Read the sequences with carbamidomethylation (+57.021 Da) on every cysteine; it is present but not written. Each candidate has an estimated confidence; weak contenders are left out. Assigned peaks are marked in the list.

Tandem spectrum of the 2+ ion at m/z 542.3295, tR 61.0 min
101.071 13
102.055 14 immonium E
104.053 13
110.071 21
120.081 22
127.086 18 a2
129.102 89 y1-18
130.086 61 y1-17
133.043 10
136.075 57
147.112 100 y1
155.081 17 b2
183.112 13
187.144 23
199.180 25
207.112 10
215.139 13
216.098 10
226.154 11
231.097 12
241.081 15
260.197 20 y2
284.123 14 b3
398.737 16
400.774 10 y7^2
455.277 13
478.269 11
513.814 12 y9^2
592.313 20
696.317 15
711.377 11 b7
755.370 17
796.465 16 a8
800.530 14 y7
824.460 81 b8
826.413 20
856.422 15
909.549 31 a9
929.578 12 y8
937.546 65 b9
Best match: GPEIRTGLIK (very high, 99%)
Mods: none
Molecular formula: C48H86N14O14
Theoretical neutral mass: 1082.6448 Da
Mass error: -0.3 ppm
Bonds covered: 6 of 9
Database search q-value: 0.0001
Organism: Homo sapiens
Precursor neutral mass: 1082.644 Da
Residues the ladder does not order: I4-G7

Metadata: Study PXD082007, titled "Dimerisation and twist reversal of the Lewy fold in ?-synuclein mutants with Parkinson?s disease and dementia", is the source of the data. Origin (species): Homo sapiens. Conditions of this sample: material: brain; extract: sarkosyl-insoluble fraction; method: label-free LC-MS/MS, Q Exactive Plus. Protein cleavage by trypsin. Precursor fragmentation: HCD.